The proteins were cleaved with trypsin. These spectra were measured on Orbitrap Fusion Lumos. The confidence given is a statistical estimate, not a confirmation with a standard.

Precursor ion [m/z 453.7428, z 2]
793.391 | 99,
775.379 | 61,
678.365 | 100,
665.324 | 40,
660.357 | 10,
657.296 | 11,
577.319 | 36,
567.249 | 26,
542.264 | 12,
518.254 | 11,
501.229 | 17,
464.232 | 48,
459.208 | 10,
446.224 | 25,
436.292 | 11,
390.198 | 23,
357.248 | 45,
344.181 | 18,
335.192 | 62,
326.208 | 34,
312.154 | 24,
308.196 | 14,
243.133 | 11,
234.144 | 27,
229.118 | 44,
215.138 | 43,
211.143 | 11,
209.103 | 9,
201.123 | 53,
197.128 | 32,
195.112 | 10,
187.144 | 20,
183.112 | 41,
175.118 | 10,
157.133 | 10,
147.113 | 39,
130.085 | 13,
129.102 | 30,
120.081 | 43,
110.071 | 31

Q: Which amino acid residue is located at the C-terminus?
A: K, lysine.

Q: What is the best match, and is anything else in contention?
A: {"LDTLETSK": "99%"}

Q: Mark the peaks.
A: 678.37 [y6+], 793.39 [y7+], 335.19 [y3+], 775.38 [y7-H2O+], 201.12 [a2+], 464.23 [y4+], 229.12 [b2+], 215.14 [internal TL], 147.11 [y1+], 577.32 [y5+], 197.13 [internal TL-H2O], 129.10 [y1-H2O+], 234.14 [y2+], 446.22 [y4-H2O+], 312.15 [b3-H2O+], 187.14 [internal TL-CO], 344.18 [internal TLE], 130.09 [y1-NH3+], 243.13 [internal LE], 660.36 [y6-H2O+], 459.21 [internal DTLE]

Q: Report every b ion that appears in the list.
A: b2.

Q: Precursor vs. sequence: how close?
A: Calculated m/z 453.7426 implies an error of +0.5 ppm.